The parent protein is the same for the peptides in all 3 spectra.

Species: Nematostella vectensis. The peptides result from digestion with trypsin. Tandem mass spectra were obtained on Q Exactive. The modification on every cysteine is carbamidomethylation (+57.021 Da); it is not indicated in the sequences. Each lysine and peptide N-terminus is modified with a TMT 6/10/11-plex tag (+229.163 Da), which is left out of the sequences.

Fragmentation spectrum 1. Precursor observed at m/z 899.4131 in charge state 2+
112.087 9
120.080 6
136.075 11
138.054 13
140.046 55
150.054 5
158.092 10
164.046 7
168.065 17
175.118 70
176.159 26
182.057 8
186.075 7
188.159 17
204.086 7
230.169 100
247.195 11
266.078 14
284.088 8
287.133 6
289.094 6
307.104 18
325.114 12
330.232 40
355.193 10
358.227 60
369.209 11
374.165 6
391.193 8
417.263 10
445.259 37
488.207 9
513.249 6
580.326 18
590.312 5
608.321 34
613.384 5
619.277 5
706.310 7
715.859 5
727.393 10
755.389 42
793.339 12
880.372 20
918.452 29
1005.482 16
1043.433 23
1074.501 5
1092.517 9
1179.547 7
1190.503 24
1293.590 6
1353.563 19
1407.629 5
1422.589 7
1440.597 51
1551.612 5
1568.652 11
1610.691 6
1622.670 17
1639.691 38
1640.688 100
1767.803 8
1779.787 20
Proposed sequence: QSYFYSSSNNSER (prob. 99%)
Labelled peaks: R-17 immonium 112.087; F immonium 120.080; Y immonium 136.075; y1-17 158.092; y1 175.118; whole tag 230.169; y2-17 287.133; a1 330.232; b1 358.227; y3-17 374.165; y3 391.193; a2 417.263; b2 445.259; y4-17 488.207; a3 580.326; b3-18 590.312; b3 608.321; y5 619.277; y6 706.310; a4 727.393; b4 755.389; y7 793.339; y8 880.372; b5 918.452; b6 1005.482; y9 1043.433; b7-18 1074.501; b7 1092.517; b8 1179.547; y10 1190.503; b9 1293.590; y11 1353.563; b10 1407.629; y12-18 1422.589; y12 1440.597

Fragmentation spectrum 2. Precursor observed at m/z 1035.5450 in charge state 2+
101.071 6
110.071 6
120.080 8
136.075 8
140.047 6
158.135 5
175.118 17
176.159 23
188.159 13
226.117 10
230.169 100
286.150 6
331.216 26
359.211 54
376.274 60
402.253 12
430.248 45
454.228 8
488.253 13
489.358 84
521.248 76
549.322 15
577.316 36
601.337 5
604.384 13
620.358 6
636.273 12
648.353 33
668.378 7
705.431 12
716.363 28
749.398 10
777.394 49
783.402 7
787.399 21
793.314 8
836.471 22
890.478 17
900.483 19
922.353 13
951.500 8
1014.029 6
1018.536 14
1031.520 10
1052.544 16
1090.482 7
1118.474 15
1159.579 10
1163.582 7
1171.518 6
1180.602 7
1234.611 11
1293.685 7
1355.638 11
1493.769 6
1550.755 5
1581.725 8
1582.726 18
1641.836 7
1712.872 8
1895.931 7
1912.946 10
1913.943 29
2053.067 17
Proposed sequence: EAFAELQTDMTDLK (prob. 99%)
Labelled peaks: Q immonium 101.071; F immonium 120.080; whole tag 230.169; a1 331.216; b1 359.211; y1 376.274; a2 402.253; b2 430.248; y2 489.358; a3 549.322; b3 577.316; y3 604.384; a4 620.358; b4 648.353; y4 705.431; a5 749.398; b5 777.394; y5 836.471; b6 890.478; y6 951.500; b7 1018.536; y7 1052.544; y8-17 1163.582; y8 1180.602; b9 1234.611; y9 1293.685; y11 1493.769; b12 1581.725

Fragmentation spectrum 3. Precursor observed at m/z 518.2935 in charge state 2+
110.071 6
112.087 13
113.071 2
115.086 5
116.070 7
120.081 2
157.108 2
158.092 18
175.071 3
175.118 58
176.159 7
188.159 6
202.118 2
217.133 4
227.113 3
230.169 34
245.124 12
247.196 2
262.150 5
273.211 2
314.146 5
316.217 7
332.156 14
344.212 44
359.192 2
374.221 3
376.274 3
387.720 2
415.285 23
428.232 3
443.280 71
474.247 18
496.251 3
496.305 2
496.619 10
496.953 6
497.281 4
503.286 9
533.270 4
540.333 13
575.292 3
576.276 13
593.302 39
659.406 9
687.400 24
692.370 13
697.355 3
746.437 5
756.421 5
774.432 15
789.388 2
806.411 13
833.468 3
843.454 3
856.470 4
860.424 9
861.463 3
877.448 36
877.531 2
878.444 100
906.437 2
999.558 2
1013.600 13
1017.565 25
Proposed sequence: NVPFSSR (prob. 99%)
Labelled peaks: R-17 immonium 112.087; F immonium 120.081; y1-18 157.108; y1-17 158.092; internal SS 175.071; y1 175.118; whole tag 230.169; y2-17 245.124; y2 262.150; a1 316.217; y3-17 332.156; b1 344.212; a2 415.285; b2 443.280; y4 496.251; b3 540.333; y5-18 575.292; y5-17 576.276; y5 593.302; a4 659.406; b4 687.400; y6 692.370; a5 746.437; b5-18 756.421; b5 774.432; a6 833.468; b6-18 843.454; b6 861.463

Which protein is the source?
Sema domain-containing protein (NEMVEDRAFT_v1g244107, A7SBD7).